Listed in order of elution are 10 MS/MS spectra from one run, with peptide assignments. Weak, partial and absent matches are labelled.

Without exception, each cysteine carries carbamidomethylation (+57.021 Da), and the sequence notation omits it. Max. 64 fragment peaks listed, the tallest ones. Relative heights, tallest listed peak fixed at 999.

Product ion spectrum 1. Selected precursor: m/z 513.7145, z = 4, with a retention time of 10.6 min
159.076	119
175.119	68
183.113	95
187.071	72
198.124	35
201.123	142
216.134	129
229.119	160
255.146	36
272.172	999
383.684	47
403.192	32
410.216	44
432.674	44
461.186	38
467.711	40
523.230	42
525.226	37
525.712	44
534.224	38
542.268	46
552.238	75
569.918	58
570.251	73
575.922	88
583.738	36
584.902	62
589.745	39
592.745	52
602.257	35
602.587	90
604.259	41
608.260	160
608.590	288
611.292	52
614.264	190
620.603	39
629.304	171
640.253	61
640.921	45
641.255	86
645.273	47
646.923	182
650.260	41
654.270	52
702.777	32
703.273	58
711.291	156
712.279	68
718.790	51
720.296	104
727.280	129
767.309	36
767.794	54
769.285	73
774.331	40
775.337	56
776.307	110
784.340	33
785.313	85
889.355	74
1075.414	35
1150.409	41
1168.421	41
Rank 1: IDASKNEEDEGHSNSS[+79.9663]PR
P(correct): 90%
Close rivals: IDASKNEEDEGHSNS[+79.9663]SPR (confidence 5%)
The site of the modification is ambiguous.
Identified fragments (top candidate): 159.076 -> internal AS, 175.119 -> y1, 187.071 -> internal DA, 198.124 -> internal SK-H2O, 201.123 -> a2, 216.134 -> internal SK, 229.119 -> b2, 255.146 -> y2-NH3, 272.172 -> y2, 383.684 -> y7-H3PO4++, 432.674 -> y7++, 461.186 -> y8++, 525.712 -> y9++, 534.224 -> y10-H3PO4++, 542.268 -> y5-H3PO4, 584.902 -> y15+++, 608.590 -> y16+++, 629.304 -> y6-H3PO4, 640.253 -> y5, 646.923 -> y17+++, 654.270 -> b12-H2O++, 720.296 -> y13-H3PO4++, 727.280 -> y6, 769.285 -> y13++, 784.340 -> y14-H3PO4++

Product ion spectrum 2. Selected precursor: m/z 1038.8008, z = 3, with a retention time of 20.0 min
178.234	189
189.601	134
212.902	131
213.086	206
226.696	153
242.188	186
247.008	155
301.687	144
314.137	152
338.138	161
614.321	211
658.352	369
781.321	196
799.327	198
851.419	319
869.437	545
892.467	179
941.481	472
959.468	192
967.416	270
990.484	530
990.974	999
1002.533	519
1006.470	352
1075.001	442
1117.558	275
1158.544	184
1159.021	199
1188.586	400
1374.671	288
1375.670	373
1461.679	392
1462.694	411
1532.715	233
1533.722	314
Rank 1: KLS[+79.9663]SSESPAPDTGSSAASGEADTSRPGTQQK
P(correct): 25%
Close rivals: KLSS[+79.9663]SESPAPDTGSSAASGEADTSRPGTQQK (confidence 25%); KLSSS[+79.9663]ESPAPDTGSSAASGEADTSRPGTQQK (confidence 20%); KLSSSES[+79.9663]PAPDTGSSAASGEADTSRPGTQQK (confidence 20%)
The site of the modification is ambiguous.
Identified fragments (top candidate): 213.086 -> internal PD, 242.188 -> b2, 314.137 -> internal ESP, 614.321 -> b6-H3PO4, 658.352 -> y6, 781.321 -> b7-H2O, 799.327 -> b7, 869.437 -> b9-H3PO4, 967.416 -> b9, 1002.533 -> y9, 1117.558 -> y10, 1158.544 -> y24++, 1188.586 -> y11, 1374.671 -> y13, 1375.670 -> y13 iso1, 1461.679 -> y14, 1462.694 -> y14 iso1, 1532.715 -> y15, 1533.722 -> y15 iso1

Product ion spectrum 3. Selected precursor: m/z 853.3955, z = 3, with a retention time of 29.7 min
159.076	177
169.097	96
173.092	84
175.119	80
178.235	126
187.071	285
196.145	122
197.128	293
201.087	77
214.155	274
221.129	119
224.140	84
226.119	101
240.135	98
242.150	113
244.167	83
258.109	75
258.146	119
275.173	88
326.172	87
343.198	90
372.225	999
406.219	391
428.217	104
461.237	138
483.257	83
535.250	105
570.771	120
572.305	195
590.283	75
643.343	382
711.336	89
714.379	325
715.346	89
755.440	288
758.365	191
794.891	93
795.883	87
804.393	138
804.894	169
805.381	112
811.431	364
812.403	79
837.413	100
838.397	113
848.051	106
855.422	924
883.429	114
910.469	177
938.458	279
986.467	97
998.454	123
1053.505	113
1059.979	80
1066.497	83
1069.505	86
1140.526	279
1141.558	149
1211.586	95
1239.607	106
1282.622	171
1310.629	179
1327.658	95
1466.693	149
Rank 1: QLTFTAEDSGKESKT[+79.9663]PPAEGQEK
P(correct): 75%
Close rivals: QLTFTAEDSGKES[+79.9663]KTPPAEGQEK (confidence 10%)
The site of the modification is ambiguous.
Identified fragments (top candidate): 214.155 -> a2, 224.140 -> b2-H2O, 242.150 -> b2, 258.109 -> internal AEG, 258.146 -> y2-H2O, 326.172 -> b3-NH3, 343.198 -> b3, 428.217 -> y8++, 461.237 -> y4, 590.283 -> y5, 758.365 -> y7, 837.413 -> y8-H2O, 838.397 -> y8-NH3, 855.422 -> y8, 938.458 -> y9-H3PO4, 1282.622 -> y12-H3PO4

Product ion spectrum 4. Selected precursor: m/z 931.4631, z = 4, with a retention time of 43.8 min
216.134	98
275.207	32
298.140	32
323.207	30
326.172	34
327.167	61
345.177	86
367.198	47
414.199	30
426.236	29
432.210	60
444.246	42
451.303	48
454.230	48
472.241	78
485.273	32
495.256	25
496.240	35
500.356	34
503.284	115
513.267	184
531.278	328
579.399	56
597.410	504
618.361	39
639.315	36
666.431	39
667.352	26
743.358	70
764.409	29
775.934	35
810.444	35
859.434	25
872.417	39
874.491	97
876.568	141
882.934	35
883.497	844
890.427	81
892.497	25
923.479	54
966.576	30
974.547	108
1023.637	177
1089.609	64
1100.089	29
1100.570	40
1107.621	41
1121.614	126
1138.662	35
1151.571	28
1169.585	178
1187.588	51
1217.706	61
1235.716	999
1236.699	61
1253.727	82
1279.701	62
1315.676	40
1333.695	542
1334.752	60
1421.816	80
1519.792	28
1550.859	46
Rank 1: AKPLDVKS[+79.9663]PEAQT[+79.9663]PVQEEAKHPTDIRPPEQVK
P(correct): 60%
Identified fragments: 485.273 -> y4-H2O, 503.284 -> y4, 764.409 -> y13-NH3++, 966.576 -> y8, 1279.701 -> y11

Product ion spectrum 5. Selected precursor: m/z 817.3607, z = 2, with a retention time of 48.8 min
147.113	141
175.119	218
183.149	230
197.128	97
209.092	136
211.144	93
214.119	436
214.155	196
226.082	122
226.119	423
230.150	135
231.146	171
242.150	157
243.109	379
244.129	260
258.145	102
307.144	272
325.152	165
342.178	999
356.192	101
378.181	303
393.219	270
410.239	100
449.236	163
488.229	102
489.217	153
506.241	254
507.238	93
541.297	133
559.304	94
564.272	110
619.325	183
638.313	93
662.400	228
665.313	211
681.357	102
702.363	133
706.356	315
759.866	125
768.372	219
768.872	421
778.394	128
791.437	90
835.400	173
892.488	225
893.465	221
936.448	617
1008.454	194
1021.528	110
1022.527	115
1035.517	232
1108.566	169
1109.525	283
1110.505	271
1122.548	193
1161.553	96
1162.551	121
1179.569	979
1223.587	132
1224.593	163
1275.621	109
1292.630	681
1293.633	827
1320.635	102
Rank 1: DKS[+79.9663]DSETEGLVFAR
P(correct): 99%
Identified fragments: 175.119 -> y1, 226.119 -> b2-H2O, 244.129 -> b2, 393.219 -> y3, 662.400 -> y6, 768.372 -> parent-H3PO4++, 791.437 -> y7, 892.488 -> y8, 1021.528 -> y9, 1022.527 -> y9 iso1, 1108.566 -> y10, 1223.587 -> y11, 1224.593 -> y11 iso1
Looks chimeric with: VNQIGSVTESLQACK/2 at m/z 817.42, with 147.113 -> y1, 214.119 -> b2, 307.144 -> y2, 342.178 -> b3, 378.181 -> y3, 506.241 -> y4, 619.325 -> y5, 706.356 -> y6, 835.400 -> y7, 936.448 -> y8, 1035.517 -> y9, 1122.548 -> y10, 1179.569 -> y11

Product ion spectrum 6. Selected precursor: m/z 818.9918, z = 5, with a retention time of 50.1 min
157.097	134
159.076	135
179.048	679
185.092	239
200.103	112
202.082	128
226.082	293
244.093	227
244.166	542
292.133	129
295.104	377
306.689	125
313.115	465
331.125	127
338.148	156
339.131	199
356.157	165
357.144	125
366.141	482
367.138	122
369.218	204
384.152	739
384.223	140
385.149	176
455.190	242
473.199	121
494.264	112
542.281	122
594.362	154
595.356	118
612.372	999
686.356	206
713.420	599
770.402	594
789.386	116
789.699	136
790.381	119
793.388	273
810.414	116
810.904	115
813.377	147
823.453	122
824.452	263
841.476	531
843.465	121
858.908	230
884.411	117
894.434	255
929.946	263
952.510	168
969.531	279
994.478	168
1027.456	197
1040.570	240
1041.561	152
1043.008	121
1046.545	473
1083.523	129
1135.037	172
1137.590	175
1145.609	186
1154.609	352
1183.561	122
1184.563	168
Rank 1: ENSAAPS[+79.9663]PGRPQSAS[+79.9663]PAKEEQKSETLVNAQQTPLGTPK
P(correct): 50%
Close rivals: ENSAAPSPGRPQS[+79.9663]AS[+79.9663]PAKEEQKSETLVNAQQTPLGTPK (confidence 15%); ENSAAPS[+79.9663]PGRPQS[+79.9663]ASPAKEEQKSETLVNAQQTPLGTPK (confidence 10%)
The site of the modification is ambiguous.
Identified fragments (top candidate): 159.076 -> internal SA, 200.103 -> internal AQ, 202.082 -> internal NS, 226.082 -> b2-H2O, 244.093 -> b2, 244.166 -> y2, 306.689 -> y6++, 313.115 -> b3-H2O, 331.125 -> b3, 384.152 -> b4-H2O, 384.223 -> y4-H2O, 455.190 -> b5-H2O, 473.199 -> b5, 594.362 -> y6-H2O, 612.372 -> y6, 713.420 -> y7, 824.452 -> y8-NH3, 841.476 -> y8, 952.510 -> y9-NH3, 969.531 -> y9, 1027.456 -> b20-H3PO4++, 1040.570 -> y10, 1137.590 -> y11-NH3, 1154.609 -> y11

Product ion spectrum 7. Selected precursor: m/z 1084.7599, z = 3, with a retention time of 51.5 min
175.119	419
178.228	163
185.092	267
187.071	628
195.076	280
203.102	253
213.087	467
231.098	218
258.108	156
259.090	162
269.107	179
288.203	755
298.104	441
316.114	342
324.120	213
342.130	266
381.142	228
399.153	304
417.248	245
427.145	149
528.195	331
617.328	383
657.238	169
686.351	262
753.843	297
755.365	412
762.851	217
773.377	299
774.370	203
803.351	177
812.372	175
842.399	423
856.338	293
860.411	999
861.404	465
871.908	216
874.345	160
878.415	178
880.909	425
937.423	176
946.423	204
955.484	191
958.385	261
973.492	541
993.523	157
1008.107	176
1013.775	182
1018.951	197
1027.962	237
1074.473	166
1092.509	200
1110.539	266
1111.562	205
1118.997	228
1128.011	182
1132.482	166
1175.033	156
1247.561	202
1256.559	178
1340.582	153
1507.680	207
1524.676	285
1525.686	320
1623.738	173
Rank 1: ETEGEEQAQY[+79.9663]MHVGSCQHLSSS[+79.9663]AEELR
P(correct): 45%
Close rivals: ETEGEEQAQYMHVGS[+79.9663]CQHLSSS[+79.9663]AEELR (confidence 35%)
The site of the modification is ambiguous.
Identified fragments (top candidate): 175.119 -> y1, 203.102 -> a2, 213.087 -> b2-H2O, 231.098 -> b2, 288.203 -> y2, 298.104 -> internal EGE-H2O, 316.114 -> internal EGE, 342.130 -> b3-H2O, 399.153 -> b4-H2O, 417.248 -> y3, 528.195 -> b5-H2O, 617.328 -> y5, 657.238 -> b6-H2O, 686.351 -> y6-H3PO4, 773.377 -> y7-H3PO4, 856.338 -> b8-H2O, 860.411 -> y8-H3PO4, 874.345 -> b8, 958.385 -> y8, 973.492 -> y9-H3PO4

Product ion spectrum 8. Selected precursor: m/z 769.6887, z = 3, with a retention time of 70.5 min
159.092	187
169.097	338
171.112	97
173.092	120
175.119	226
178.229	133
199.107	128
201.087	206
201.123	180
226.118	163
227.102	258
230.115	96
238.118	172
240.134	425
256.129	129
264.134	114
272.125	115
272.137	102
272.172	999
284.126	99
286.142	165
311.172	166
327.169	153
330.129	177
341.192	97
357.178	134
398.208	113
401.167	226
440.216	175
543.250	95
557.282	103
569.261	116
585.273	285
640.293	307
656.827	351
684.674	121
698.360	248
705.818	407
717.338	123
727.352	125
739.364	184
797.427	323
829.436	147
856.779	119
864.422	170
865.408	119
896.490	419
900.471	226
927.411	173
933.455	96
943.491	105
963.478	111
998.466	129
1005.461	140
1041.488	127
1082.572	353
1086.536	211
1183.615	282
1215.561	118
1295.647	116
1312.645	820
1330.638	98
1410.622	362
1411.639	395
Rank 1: ASPAAAEEAVPEWASCLKS[+79.9663]PR
P(correct): 98%
Identified fragments: 159.092 -> imm W, 175.119 -> y1, 238.118 -> b3-H2O, 240.134 -> internal PAA, 256.129 -> b3, 272.125 -> internal AAE, 272.172 -> y2, 311.172 -> internal PAAA, 327.169 -> b4, 330.129 -> internal AEE, 341.192 -> y3-H3PO4, 398.208 -> b5, 401.167 -> internal AAEE, 440.216 -> internal PAAAE, 569.261 -> internal PAAAEE, 656.827 -> y11-H3PO4++, 705.818 -> y11++, 829.436 -> y7-H3PO4, 900.471 -> y8-H3PO4, 927.411 -> y7, 1312.645 -> y11-H3PO4, 1410.622 -> y11
Looks chimeric with: DLGATWVVLGHSER/2 at m/z 770.40, with 286.142 -> b3, 357.178 -> b4, 585.273 -> y5, 698.360 -> y6, 797.427 -> y7, 896.490 -> y8, 1082.572 -> y9, 1183.615 -> y10

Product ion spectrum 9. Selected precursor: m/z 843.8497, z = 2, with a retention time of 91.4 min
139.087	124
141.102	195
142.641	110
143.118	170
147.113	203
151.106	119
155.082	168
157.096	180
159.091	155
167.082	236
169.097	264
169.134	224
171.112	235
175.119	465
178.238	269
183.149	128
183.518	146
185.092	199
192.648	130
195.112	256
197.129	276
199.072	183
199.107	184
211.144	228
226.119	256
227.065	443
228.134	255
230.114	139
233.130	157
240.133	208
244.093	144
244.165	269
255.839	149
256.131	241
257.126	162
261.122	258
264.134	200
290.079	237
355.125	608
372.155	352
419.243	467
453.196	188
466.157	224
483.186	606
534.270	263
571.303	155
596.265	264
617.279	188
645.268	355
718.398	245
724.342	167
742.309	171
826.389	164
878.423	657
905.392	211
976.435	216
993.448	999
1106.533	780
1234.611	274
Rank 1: [+42.0106]-S[+79.9663]DQQLDCALDLMR
P(correct): 99%
Identified fragments: 175.119 -> y1, 227.065 -> b2-H3PO4, 244.093 -> internal DQ, 257.126 -> internal QQ, 355.125 -> b3-H3PO4, 419.243 -> y3, 483.186 -> b4-H3PO4, 534.270 -> y4, 596.265 -> b5-H3PO4, 718.398 -> y6, 878.423 -> y7, 993.448 -> y8, 1106.533 -> y9

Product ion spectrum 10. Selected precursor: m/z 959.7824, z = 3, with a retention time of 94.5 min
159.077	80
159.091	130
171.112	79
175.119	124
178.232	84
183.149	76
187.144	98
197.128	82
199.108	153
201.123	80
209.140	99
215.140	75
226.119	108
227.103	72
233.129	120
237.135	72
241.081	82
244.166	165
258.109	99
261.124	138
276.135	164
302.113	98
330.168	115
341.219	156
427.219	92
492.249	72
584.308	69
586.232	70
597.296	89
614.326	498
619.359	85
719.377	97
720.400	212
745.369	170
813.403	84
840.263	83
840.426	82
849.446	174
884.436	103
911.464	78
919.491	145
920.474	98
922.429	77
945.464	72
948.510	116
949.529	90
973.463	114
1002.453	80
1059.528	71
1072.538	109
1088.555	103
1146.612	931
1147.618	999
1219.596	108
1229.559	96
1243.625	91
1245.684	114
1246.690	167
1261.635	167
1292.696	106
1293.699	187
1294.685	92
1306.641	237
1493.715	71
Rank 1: ASS[+79.9663]PCQEFEQFQIVPTVETPYLAR
P(correct): 85%
Close rivals: AS[+79.9663]SPCQEFEQFQIVPTVETPYLAR (confidence 5%)
The site of the modification is ambiguous.
Identified fragments (top candidate): 159.077 -> b2, 175.119 -> y1, 330.168 -> internal TVE, 341.219 -> internal QIV, 427.219 -> internal PTVE, 619.359 -> y5, 720.400 -> y6, 840.263 -> b7, 849.446 -> y7, 948.510 -> y8, 1146.612 -> y10, 1147.618 -> y10 iso1, 1219.596 -> y20-NH3++, 1245.684 -> y11, 1246.690 -> y11 iso1

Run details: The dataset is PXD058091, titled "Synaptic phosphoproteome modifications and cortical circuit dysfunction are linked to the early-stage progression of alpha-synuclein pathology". The sample derives from Mus musculus. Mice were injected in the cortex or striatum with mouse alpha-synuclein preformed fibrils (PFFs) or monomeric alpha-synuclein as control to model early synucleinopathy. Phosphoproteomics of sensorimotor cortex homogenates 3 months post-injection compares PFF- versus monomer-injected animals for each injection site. Conditions of this sample: strain: C57; material: sensorimotor cortex homogenate; treatment: monomeric alpha-synuclein (control); time: 3 months post-injection; extract: phosphopeptide enrichment (PolyMAC). Digestion was done with trypsin. For these measurements the instrument was Orbitrap Fusion Lumos and fragmentation was done by HCD.